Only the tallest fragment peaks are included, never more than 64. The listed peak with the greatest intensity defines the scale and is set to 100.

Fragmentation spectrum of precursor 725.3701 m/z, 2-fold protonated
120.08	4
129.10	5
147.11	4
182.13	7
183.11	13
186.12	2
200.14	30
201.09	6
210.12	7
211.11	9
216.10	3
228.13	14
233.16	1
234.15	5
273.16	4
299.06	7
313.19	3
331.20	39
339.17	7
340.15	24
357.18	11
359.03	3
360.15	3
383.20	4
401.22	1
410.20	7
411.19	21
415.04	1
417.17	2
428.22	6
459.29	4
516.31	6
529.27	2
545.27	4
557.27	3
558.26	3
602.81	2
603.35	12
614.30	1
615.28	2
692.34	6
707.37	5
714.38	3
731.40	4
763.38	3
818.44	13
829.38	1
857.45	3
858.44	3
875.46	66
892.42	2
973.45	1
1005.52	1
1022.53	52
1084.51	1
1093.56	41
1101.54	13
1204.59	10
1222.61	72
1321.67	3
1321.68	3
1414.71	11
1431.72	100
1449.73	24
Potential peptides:
#1 QVEAFGSQSGKPSK: confident
Modifications: none
Formula: C62H100N18O22
Calculated monoisotopic mass: 1448.7260 Da
Explained intensity: 76%
Fragment assignments:
120.08	4 Imm-F
129.10	5 y1-H2O
147.11	4 y1
182.13	7 n/a
183.11	13 n/a
186.12	2 int. GK
200.14	30 a2
201.09	6 int. EA
210.12	7 b2-H2O
211.11	9 b2-NH3
216.10	3 int. SQ
228.13	14 b2
233.16	1 n/a
234.15	5 y2
273.16	4 int. SGK
299.06	7 n/a
313.19	3 y3-H2O
331.20	39 y3
339.17	7 b3-H2O
340.15	24 b3-NH3
357.18	11 b3
359.03	3 n/a
360.15	3 int. GSQS
383.20	4 n/a
401.22	1 y8-NH3^2
410.20	7 b4-H2O
411.19	21 b4-NH3
415.04	1 n/a
417.17	2 n/a
428.22	6 b4
459.29	4 y4
516.31	6 y5
529.27	2 n/a
545.27	4 n/a
557.27	3 b5-H2O
558.26	3 b5-NH3
602.81	2 y12-H2O^2
603.35	12 y6
614.30	1 b6-H2O
615.28	2 b6-NH3
692.34	6 n/a
707.37	5 n/a
714.38	3 y7-NH3
731.40	4 y7
763.38	3 n/a
818.44	13 y8
829.38	1 b8-H2O
857.45	3 y9-H2O
858.44	3 y9-NH3
875.46	66 y9
892.42	2 n/a
973.45	1 b10-H2O
1005.52	1 n/a
1022.53	52 y10
1084.51	1 n/a
1093.56	41 y11
1101.54	13 b11-H2O
1204.59	10 y12-H2O
1222.61	72 y12
1321.67	3 y13
1321.68	3 n/a
1414.71	11 n/a
1431.72	100 n/a
1449.73	24 p

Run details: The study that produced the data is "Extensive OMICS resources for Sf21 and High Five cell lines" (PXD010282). The study's record names Spodoptera frugiperda and Trichoplusia ni. Recorded for this sample: strain: High Five; material: cells; extract: tryptic peptides, high pH reversed-phase prefractionated; method: MaxQuant Andromeda peak list, HCD FTMS. The protein sample was treated with trypsin for digestion. Fragments with a clear isotope pattern were recalculated as singly charged ions.